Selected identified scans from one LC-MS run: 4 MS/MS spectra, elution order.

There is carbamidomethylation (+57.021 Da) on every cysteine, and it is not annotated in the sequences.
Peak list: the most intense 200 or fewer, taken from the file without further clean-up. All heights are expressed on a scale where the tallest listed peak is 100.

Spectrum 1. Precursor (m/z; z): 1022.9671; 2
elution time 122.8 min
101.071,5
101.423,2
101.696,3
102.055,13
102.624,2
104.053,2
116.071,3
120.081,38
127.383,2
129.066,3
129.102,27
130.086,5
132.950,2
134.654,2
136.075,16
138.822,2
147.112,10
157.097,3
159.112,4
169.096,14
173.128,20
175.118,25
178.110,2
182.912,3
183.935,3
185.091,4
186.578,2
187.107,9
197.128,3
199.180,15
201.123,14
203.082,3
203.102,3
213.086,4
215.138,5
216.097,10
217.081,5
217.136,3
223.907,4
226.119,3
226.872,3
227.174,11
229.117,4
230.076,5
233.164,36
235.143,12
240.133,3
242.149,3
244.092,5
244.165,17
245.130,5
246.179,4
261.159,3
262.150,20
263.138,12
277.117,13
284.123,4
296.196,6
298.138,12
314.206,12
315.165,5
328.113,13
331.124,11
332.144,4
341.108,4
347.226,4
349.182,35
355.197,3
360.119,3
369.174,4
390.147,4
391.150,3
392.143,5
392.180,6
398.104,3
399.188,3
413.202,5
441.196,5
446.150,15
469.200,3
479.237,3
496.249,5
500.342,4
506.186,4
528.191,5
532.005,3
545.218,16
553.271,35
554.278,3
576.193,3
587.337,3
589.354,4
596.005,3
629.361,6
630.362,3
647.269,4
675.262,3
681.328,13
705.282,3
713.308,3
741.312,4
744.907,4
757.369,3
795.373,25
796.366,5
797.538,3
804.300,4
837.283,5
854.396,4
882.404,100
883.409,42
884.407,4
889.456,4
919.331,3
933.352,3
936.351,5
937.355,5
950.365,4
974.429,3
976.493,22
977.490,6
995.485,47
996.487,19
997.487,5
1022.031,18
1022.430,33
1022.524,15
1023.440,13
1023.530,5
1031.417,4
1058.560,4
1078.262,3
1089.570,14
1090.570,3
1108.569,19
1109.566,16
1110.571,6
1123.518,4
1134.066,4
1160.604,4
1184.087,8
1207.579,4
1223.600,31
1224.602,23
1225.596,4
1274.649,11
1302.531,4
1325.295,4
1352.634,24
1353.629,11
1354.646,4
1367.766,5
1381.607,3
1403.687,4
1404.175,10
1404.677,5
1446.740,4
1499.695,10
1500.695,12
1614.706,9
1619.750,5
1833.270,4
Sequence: VSENDFEDLLSNQGFSSR picked at isotope +1
Confidence: 0.90
PTMs: none
Formula: C86H130N24O34
Monoisotopic mass: 2042.9181 Da
Share of listed intensity explained: 57%
Backbone bonds with an ion: 14 of 17
Species: Homo sapiens
Measured neutral mass: 2043.920 Da (M+1 peak)
Stretches of unproven order: V1-S2, E3-D5
Annotated peaks: 175.118 y1; 262.150 y2; 349.182 y3; 496.249 y4; 553.271 y5; 681.328 y6; 795.373 y7; 882.404 y8; 995.485 y9; 1108.569 y10; 1223.600 y11; 1352.634 y12; 1499.695 y13; 187.107 b2; 545.218 b5; 936.351 b8; 169.096 b2-H2O; 298.138 b3-H2O; 528.191 b5-NH3; 675.262 b6-NH3; 804.300 b7-NH3; 919.331 b8-NH3; 159.112 a2; 173.128 int(LS-CO); 199.180 int(LL-CO); 201.123 int(LS); 216.097 int(EN-CO); 217.081 int(SE); 227.174 int(LL); 229.117 int(DL); 230.076 int(ND); 244.092 int(EN); 277.117 int(FE); 296.196 int(LLS-H2O); 314.206 int(LLS); 315.165 int(LSN); 331.124 int(SEN); 392.143 int(DFE); 446.150 int(SEND); 506.186 int(ENDF); 101.071 imm(Q); 102.055 imm(E); 120.081 imm(F); 554.278 y5+i; 883.409 y8+i; 884.407 y8+2i; 937.355 b8+i; 996.487 y9+i; 997.487 y9+2i; 1109.566 y10+i; 1110.571 y10+2i; 1224.602 y11+i; 1225.596 y11+2i; 1353.629 y12+i; 1500.695 y13+i

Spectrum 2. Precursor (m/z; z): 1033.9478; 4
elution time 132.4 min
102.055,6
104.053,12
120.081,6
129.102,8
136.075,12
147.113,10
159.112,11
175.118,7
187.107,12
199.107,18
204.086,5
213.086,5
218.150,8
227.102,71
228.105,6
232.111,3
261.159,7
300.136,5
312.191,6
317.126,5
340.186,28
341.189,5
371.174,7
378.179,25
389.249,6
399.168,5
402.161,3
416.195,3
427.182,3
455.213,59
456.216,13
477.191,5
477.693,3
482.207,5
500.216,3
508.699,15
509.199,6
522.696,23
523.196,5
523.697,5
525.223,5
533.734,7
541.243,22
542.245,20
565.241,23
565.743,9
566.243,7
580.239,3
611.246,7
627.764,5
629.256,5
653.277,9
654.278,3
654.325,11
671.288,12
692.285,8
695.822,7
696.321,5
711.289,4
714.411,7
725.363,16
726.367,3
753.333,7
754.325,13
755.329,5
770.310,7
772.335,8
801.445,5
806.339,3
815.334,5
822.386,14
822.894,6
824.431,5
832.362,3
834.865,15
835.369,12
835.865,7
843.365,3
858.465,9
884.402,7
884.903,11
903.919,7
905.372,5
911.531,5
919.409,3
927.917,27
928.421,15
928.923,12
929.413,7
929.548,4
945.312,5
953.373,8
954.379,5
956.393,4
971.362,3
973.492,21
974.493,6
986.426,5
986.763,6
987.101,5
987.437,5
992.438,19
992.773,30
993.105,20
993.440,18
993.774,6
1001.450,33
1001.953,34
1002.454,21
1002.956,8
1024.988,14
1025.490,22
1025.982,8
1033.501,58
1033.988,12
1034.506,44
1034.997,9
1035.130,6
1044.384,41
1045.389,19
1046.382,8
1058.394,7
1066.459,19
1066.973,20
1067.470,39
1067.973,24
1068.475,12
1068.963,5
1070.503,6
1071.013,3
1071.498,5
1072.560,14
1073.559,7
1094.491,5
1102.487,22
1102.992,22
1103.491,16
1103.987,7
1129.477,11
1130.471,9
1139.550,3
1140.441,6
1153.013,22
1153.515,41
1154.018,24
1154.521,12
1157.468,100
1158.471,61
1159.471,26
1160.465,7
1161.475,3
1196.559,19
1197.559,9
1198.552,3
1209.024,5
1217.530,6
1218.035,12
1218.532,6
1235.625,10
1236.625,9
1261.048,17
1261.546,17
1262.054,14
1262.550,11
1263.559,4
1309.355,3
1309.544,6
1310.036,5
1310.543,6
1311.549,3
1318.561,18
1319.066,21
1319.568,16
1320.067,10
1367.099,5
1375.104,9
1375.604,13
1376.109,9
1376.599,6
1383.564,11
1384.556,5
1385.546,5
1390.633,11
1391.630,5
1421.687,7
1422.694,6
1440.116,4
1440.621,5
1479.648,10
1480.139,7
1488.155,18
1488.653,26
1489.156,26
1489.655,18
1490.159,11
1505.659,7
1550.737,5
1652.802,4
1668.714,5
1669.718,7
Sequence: VSMEDAHNCIPELDSETAMFSVYDGHGGEEVALYCAK picked at isotope +1
Confidence: 0.90
PTMs: only the fixed ones
Formula: C175H263N45O63S4
Monoisotopic mass: 4130.7642 Da
Share of listed intensity explained: 66%
Backbone bonds with an ion: 25 of 36
Species: Homo sapiens
Measured neutral mass: 4131.762 Da (M+1 peak)
Stretches of unproven order: V1-S2, M3-H7, N8-C9, A18-M19, G25-H26, G27-E30
Annotated peaks: 147.113 y1; 218.150 y2; 378.179 y3; 541.243 y4; 654.325 y5; 725.363 y6; 824.431 y7; 1196.559 y11; 1390.633 y13; 695.822 y13^2; 1505.659 y14; 753.333 y14^2; 1668.714 y15; 834.865 y15^2; 884.402 y16^2; 927.917 y17^2; 1001.450 y18^2; 1102.487 y20^2; 1153.013 y21^2; 1217.530 y22^2; 1261.048 y23^2; 1318.561 y24^2; 1375.104 y25^2; 1488.155 y27^2; 992.438 y27^3; 187.107 b2; 770.310 b7; 1044.384 b9; 522.696 b9^2; 1157.468 b10; 627.764 b11^2; 1383.564 b12; 692.285 b12^2; 806.339 b14^2; 129.102 y1-H2O; 919.409 y17-NH3^2; 1209.024 y22-NH3^2; 300.136 b3-H2O; 1140.441 b10-NH3; 905.372 b16-H2O^2; 956.393 b17-NH3^2; 159.112 a2; 1129.477 a10; 199.107 int(PE-CO); 227.102 int(PE); 340.186 int(IPE); 371.174 int(CIP); 455.213 int(PELD); 500.216 int(CIPE); 525.223 int(HNCI); 542.245 int(PELDS); 671.288 int(PELDSE); 102.055 imm(E); 104.053 imm(M); 120.081 imm(F); 136.075 imm(Y); 228.105 int(PE)+i; 341.189 int(IPE)+i; 456.216 int(PELD)+i; 523.196 b9^2+i; 523.697 b9^2+2i; 696.321 y13^2+i; 726.367 y6+i; 835.369 y15^2+i; 835.865 y15^2+2i; 884.903 y16^2+i; 928.421 y17^2+i; 928.923 y17^2+2i; 992.773 y27^3+i; 993.105 y27^3+2i; 993.440 y27^3+3i; 1001.953 y18^2+i; 1002.454 y18^2+2i; 1002.956 y18^2+3i; 1045.389 b9+i; 1102.992 y20^2+i; 1103.491 y20^2+2i; 1103.987 y20^2+3i; 1130.471 a10+i; 1153.515 y21^2+i; 1154.018 y21^2+2i; 1154.521 y21^2+3i; 1158.471 b10+i; 1159.471 b10+2i; 1160.465 b10+3i; 1197.559 y11+i; 1198.552 y11+2i; 1218.035 y22^2+i; 1218.532 y22^2+2i; 1261.546 y23^2+i; 1262.054 y23^2+2i; 1262.550 y23^2+3i; 1319.066 y24^2+i; 1319.568 y24^2+2i; 1320.067 y24^2+3i; 1375.604 y25^2+i; 1376.109 y25^2+2i; 1376.599 y25^2+3i; 1384.556 b12+i; 1391.630 y13+i; 1488.653 y27^2+i; 1489.156 y27^2+2i; 1489.655 y27^2+3i; 1669.718 y15+i

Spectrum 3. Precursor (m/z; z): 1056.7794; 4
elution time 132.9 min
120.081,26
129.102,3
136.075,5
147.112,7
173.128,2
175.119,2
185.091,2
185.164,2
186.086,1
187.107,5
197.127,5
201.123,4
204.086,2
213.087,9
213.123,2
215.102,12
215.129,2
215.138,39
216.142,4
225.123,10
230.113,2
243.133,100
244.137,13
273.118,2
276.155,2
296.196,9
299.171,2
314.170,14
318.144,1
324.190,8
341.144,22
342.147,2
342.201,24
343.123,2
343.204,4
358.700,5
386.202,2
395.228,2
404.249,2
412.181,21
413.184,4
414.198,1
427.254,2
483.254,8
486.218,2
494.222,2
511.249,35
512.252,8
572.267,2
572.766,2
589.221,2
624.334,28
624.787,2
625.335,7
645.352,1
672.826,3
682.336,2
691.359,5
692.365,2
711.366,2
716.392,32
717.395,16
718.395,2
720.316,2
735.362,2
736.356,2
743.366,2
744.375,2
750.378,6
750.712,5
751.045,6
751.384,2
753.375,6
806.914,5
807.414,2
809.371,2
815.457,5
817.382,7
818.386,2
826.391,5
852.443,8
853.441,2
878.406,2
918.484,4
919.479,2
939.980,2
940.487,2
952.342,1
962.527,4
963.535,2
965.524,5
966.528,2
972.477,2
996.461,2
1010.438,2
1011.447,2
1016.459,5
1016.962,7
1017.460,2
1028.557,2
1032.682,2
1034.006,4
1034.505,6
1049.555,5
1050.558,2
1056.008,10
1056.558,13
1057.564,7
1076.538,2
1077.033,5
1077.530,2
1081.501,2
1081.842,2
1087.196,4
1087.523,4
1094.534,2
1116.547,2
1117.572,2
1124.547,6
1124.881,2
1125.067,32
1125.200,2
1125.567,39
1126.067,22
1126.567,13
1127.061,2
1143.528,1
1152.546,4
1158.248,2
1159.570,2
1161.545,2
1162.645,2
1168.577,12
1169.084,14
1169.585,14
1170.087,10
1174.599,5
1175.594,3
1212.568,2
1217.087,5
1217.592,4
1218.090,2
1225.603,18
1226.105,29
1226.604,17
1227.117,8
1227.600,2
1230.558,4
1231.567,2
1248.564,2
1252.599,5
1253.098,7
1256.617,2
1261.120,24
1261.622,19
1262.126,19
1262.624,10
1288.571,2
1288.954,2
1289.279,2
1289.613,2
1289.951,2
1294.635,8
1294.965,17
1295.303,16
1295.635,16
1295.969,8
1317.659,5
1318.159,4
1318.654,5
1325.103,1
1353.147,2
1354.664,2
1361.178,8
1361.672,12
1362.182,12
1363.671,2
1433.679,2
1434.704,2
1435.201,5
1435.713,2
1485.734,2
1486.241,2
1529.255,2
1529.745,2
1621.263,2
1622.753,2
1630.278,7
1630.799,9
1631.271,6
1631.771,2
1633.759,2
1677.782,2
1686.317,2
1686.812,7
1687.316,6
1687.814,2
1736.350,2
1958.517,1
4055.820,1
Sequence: ELVPDQAVISDSTFSLANSPGSESVTKDDALSFVPSQKEK picked at isotope +1
Confidence: 0.90
PTMs: none
Formula: C183H292N46O68
Monoisotopic mass: 4222.0805 Da
Share of listed intensity explained: 76%
Backbone bonds with an ion: 22 of 39
Species: Homo sapiens
Measured neutral mass: 4223.088 Da (M+1 peak)
Stretches of unproven order: E1-L2, P4-Q6, S10-T13, G21-A30, P35-Q37
Annotated peaks: 147.112 y1; 276.155 y2; 404.249 y3; 716.392 y6; 358.700 y6^2; 815.457 y7; 962.527 y8; 1049.555 y9; 1162.645 y10; 1076.538 y20^2; 1125.067 y21^2; 750.378 y21^3; 1168.577 y22^2; 1225.603 y23^2; 1261.120 y24^2; 1317.659 y25^2; 1361.178 y26^2; 1434.704 y27^2; 1686.317 y32^2; 1124.547 y32^3; 1294.635 y37^3; 243.133 b2; 342.201 b3; 682.336 b6; 753.375 b7; 852.443 b8; 965.524 b9; 129.102 y1-H2O; 1116.547 y21-NH3^2; 1159.570 y22-H2O^2; 1217.087 y23-NH3^2; 1252.599 y24-NH3^2; 1621.263 y31-NH3^2; 225.123 b2-H2O; 324.190 b3-H2O; 735.362 b7-H2O; 736.356 b7-NH3; 1622.753 b32-NH3^2; 215.138 a2; 173.128 int(IS-CO); 185.091 int(SP); 186.086 int(AN); 187.107 int(SV); 197.127 int(VP); 201.123 int(IS); 213.087 int(PD); 273.118 int(ANS); 299.171 int(QAV); 341.144 int(PDQ); 386.202 int(QKE); 412.181 int(PDQA); 414.198 int(DQAV); 511.249 int(PDQAV); 624.334 int(PDQAVI); 120.081 imm(F); 216.142 a2+i; 244.137 b2+i; 342.147 int(PDQ)+i; 343.204 b3+i; 413.184 int(PDQA)+i; 512.252 int(PDQAV)+i; 625.335 int(PDQAVI)+i; 717.395 y6+i; 718.395 y6+2i; 750.712 y21^3+i; 751.045 y21^3+2i; 751.384 y21^3+3i; 853.441 b8+i; 963.535 y8+i; 966.528 b9+i; 1050.558 y9+i; 1077.033 y20^2+i; 1077.530 y20^2+2i; 1124.881 y32^3+i; 1125.567 y21^2+i; 1126.067 y21^2+2i; 1126.567 y21^2+3i; 1169.084 y22^2+i; 1169.585 y22^2+2i; 1170.087 y22^2+3i; 1217.592 y23-NH3^2+i; 1218.090 y23-NH3^2+2i; 1226.105 y23^2+i; 1226.604 y23^2+2i; 1227.117 y23^2+3i; 1253.098 y24-NH3^2+i; 1261.622 y24^2+i; 1262.126 y24^2+2i; 1262.624 y24^2+3i; 1294.965 y37^3+i; 1295.303 y37^3+2i; 1295.635 y37^3+3i; 1318.159 y25^2+i; 1318.654 y25^2+2i; 1361.672 y26^2+i; 1362.182 y26^2+2i; 1435.201 y27^2+i; 1435.713 y27^2+2i; 1686.812 y32^2+i; 1687.316 y32^2+2i; 1687.814 y32^2+3i

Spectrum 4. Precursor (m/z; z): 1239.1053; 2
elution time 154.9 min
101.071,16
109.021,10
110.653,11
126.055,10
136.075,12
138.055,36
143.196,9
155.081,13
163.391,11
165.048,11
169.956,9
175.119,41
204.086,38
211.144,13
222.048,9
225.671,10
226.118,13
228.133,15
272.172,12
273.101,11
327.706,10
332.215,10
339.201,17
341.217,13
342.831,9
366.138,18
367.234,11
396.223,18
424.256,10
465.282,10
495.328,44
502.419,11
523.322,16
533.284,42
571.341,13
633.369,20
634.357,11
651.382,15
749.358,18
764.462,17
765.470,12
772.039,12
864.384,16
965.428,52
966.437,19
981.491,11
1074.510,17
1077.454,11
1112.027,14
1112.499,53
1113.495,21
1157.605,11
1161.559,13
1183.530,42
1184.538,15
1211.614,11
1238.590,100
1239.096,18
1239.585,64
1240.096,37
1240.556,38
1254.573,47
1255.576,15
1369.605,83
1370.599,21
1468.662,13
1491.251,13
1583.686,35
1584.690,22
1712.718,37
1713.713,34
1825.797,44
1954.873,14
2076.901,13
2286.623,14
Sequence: VGVGPLQLEDVDAAFTDTDCVVR picked at isotope +1
Confidence: 0.90
PTMs: only the fixed ones
Formula: C106H170N28O38S
Monoisotopic mass: 2475.1952 Da
Share of listed intensity explained: 55%
Backbone bonds with an ion: 14 of 22
Species: Homo sapiens
Measured neutral mass: 2476.196 Da (M+1 peak)
Stretches of unproven order: V1-L6, T18-D19, C20-V22
Annotated peaks: 175.119 y1; 533.284 y4; 749.358 y6; 864.384 y7; 965.428 y8; 1112.499 y9; 1183.530 y10; 1254.573 y11; 1369.605 y12; 1468.662 y13; 1583.686 y14; 1712.718 y15; 1825.797 y16; 523.322 b6; 651.382 b7; 764.462 b8; 633.369 b7-H2O; 634.357 b7-NH3; 495.328 a6; 155.081 int(GP); 211.144 int(PL); 339.201 int(PLQ); 367.234 int(VGPL); 396.223 int(GPLQ); 101.071 imm(Q); 765.470 b8+i; 966.437 y8+i; 1113.495 y9+i; 1184.538 y10+i; 1255.576 y11+i; 1370.599 y12+i; 1584.690 y14+i; 1713.713 y15+i

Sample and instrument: Derived from Homo sapiens. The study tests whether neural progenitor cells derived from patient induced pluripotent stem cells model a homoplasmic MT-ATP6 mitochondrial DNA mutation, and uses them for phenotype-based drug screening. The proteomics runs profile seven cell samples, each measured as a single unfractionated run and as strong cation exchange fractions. Conditions of this sample: method: strong cation exchange fractionation; extract: strong cation exchange peptide fraction; fraction: SCX fraction 4. Cleaved with trypsin. Fragmentation used: HCD.